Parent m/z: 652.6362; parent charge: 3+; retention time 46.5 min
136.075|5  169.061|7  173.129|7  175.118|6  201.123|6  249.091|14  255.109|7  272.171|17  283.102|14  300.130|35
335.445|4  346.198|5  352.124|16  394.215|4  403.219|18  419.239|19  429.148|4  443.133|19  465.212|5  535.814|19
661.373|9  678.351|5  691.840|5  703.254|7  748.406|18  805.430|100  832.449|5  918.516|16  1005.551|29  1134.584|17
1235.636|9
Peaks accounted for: 175.118 = y(1) | 272.171 = y(2) | 419.239 = y(3) | 661.373 = y(4) | 748.406 = y(5) | 805.430 = y(6) | 403.219 = y(6)++ | 918.516 = y(7) | 1005.551 = y(8) | 1134.584 = y(9) | 1235.636 = y(10) | 691.840 = y(11)++ | 394.215 = y(6)-H2O++ | 169.061 = b(2)-H2O | 283.102 = b(4)-H2O | 443.133 = b(5)-H2O | 703.254 = b(7)-H2O | 173.129 = SI-CO internal | 201.123 = SI internal | 249.091 = M[Oxidation]T internal
Best candidate: EGGGC[Carbamidomethyl]IM[Oxidation]TESIGSK[GG]FPR
Certainty: very high
Competing matches: none
Mods: carbamidomethylation on C5, oxidation on M7 and a diglycine remnant of ubiquitin on K14
Molecular formula: C80H130N24O29S2
Calculated mass: 1954.8877 Da
Precursor mass error: -0.5 ppm
Backbone bonds with an ion: 11 of 16
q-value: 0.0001
From protein: Disintegrin and metalloproteinase domain-containing protein 8 (Adam8, Q05910)
Protein's organism: Mus musculus
Observed mass: 1954.887 Da
Order not fixed by the main ion series: E1-I6

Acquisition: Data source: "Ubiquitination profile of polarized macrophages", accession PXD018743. The specimen is from Mus musculus. The proteins underwent trypsin digestion. The mass spectrometer used was Q Exactive, with HCD as the fragmentation method.